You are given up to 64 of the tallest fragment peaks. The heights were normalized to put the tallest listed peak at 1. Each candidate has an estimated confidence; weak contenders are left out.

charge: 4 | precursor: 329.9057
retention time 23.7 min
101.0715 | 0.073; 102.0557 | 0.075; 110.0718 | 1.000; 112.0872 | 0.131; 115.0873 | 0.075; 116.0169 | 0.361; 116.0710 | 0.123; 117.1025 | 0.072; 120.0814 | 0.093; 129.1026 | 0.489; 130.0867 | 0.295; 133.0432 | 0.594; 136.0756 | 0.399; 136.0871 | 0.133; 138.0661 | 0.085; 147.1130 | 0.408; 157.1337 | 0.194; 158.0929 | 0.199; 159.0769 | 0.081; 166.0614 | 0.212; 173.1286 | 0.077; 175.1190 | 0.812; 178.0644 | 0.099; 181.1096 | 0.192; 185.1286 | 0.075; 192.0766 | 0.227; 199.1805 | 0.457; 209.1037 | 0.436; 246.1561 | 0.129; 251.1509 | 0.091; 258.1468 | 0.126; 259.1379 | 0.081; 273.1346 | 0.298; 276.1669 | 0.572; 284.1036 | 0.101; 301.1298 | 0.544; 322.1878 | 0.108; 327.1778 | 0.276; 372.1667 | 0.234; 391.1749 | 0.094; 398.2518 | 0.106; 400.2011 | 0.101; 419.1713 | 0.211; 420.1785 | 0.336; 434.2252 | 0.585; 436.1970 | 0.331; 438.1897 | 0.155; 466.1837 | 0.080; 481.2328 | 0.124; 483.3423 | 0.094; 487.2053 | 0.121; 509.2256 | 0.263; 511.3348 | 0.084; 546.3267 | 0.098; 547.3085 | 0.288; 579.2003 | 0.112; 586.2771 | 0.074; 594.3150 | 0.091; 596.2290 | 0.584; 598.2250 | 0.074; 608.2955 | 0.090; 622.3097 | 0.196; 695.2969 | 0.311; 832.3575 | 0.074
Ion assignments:
175.12 y1 +R
276.17 y2 +T
436.20 y3 +C[Carbamidomethyl]
596.23 y4 +C[Carbamidomethyl]
695.30 y5 +V
832.36 y6 +H
185.13 b2 +LA
322.19 b3 +H
622.31 b5 +YH
158.09 y1-NH3
259.14 y2-NH3
419.17 y3-NH3
579.20 y4-NH3
157.13 a2
594.32 a5
372.17 internal AHY
400.20 internal YHV
438.19 internal HYH
509.23 internal AHYH
110.07 Imm-H
112.09 Imm-R-NH3
133.04 Imm-C(cam)
136.08 Imm-Y
Assignment: LAHYHVC[Carbamidomethyl]C[Carbamidomethyl]TR
Match probability: 99%
Molecular formula: C55H85N19O15S2; Monoisotopic mass: 1315.5914 Da; Mass error: +1.7 ppm; Intensity explained: 46%; Neutral mass: 1315.594 Da; Residues the ladder does not order: L1-A2

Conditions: Origin (species): Homo sapiens. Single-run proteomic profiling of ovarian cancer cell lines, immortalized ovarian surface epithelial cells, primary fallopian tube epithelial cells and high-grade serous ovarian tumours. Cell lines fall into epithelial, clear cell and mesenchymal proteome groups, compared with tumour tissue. Sample details: material: cell line; strain: OVCAR5. Proteins were cut into peptides with trypsin. The fragments were produced by HCD.